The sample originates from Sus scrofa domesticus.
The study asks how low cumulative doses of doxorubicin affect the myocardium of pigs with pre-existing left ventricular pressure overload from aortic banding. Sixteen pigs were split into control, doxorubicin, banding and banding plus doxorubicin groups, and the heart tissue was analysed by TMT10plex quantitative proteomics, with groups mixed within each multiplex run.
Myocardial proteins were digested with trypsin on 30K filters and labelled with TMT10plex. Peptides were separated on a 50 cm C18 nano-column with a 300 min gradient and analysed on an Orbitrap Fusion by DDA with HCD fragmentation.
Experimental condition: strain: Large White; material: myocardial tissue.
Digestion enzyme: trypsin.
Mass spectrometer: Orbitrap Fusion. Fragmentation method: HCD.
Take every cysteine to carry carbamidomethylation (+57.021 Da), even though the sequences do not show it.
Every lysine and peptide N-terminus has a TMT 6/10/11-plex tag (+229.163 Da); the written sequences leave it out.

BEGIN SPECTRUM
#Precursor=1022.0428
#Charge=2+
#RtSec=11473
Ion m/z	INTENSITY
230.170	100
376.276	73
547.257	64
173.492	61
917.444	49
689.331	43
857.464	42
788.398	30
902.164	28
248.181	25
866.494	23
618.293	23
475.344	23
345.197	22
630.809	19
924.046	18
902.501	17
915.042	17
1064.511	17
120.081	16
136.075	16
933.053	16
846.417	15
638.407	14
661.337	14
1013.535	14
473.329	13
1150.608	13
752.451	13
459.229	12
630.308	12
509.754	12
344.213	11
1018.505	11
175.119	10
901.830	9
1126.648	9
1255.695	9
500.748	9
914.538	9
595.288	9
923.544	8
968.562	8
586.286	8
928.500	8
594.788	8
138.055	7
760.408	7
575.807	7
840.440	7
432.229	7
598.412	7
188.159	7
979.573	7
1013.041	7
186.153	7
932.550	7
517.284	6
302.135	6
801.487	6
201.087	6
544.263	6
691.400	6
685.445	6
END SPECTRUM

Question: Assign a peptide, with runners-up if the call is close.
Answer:
1. DSDAAVEFINNYVK	99%

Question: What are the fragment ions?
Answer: y1 +K = 376.276 | y2 +V = 475.344 | y3 +Y = 638.407 | y4 +N = 752.451 | y5 +N = 866.494 | y6 +I = 979.573 | y7 +F = 1126.648 | y8 +E = 1255.695 | b1 +D = 345.197 | b2 +S = 432.229 | b3 +D = 547.257 | b4 +A = 618.293 | b5 +A = 689.331 | b6 +V = 788.398 | b7 +E = 917.444 | b8 +F = 1064.511 | a5 = 661.337 | a6 = 760.408 | parent-H2O(2+) = 1013.041 | parent-NH3(2+) = 1013.535 | immonium F = 120.081 | immonium Y = 136.075 | whole tag = 230.170

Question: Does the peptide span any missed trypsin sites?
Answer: Zero.